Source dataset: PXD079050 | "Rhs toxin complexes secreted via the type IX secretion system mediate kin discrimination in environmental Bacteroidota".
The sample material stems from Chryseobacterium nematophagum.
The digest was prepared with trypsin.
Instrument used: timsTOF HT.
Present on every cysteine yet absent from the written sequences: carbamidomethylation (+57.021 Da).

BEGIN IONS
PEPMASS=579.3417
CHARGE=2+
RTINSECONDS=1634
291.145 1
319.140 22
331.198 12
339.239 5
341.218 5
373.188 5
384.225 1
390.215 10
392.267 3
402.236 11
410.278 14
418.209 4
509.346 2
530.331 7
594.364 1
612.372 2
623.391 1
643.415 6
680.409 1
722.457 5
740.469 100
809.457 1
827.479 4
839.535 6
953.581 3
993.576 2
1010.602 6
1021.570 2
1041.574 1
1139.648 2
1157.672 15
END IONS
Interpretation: FGNVPLKAPSK
Conf.: 99%
Mods: none; Molecular formula: C54H88N14O14; Theoretical neutral mass: 1156.6604 Da; Error: +7.3 ppm; Explained intensity: 90%; Neutral mass: 1156.669 Da
Assigned peaks: [(291.145, "a3"), (319.140, "b3"), (331.198, "y3"), (339.239, "internal-PLK"), (384.225, "y4-H2O"), (390.215, "a4"), (402.236, "y4"), (410.278, "internal-PLKA"), (418.209, "b4"), (530.331, "y5"), (594.364, "internal-PLKAPS"), (643.415, "y6"), (722.457, "y7-H2O"), (740.469, "y7"), (827.479, "b8"), (839.535, "y8"), (953.581, "y9"), (993.576, "y10-NH3"), (1010.602, "y10"), (1157.672, "prec")]